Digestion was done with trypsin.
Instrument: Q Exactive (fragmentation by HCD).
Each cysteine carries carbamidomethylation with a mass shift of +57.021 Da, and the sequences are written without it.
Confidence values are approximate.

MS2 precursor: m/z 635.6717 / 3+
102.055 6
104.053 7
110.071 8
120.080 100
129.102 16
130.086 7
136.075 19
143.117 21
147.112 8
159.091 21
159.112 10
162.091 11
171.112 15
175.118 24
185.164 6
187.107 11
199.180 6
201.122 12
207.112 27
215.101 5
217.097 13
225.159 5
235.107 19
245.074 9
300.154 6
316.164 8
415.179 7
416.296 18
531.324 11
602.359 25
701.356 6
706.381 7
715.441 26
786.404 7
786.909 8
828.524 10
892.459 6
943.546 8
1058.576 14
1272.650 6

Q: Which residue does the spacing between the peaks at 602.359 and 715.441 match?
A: The gap comes to 113.082. The residue that fits is leucine or isoleucine (L/I), residue mass 113.084.

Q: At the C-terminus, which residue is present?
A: Arginine (R).

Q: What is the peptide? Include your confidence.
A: {"FSVGLEDVDDIIADLKR": "99%"}

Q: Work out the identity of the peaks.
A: 102.06 [Imm-E], 120.08 [Imm-F], 143.12 [internal-GL-CO], 159.11 [internal-SV-CO], 171.11 [internal-GL], 175.12 [y1+], 187.11 [internal-SV], 207.11 [a2+], 215.10 [internal-DV], 217.10 [b2-H2O+], 235.11 [b2+], 245.07 [internal-ED], 300.15 [internal-GLE], 316.16 [b3-H2O+], 415.18 [internal-GLED], 416.30 [y3+], 531.32 [y4+], 602.36 [y5+], 701.36 [y12++], 715.44 [y6+], 786.40 [y14++], 786.91 [y14++ isotope], 828.52 [y7+], 943.55 [y8+], 1058.58 [y9+]

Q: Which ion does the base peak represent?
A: You are looking at Imm-F at m/z 120.080, which corresponds to the immonium ion of phenylalanine.

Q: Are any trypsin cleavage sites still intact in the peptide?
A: 1 in total, after K16.

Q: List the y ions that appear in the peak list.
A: y1, y3, y4, y5, y6, y7, y8, y9, y12 and y14.

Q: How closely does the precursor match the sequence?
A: The error is +2.2 ppm, given a calculated m/z of 635.6703.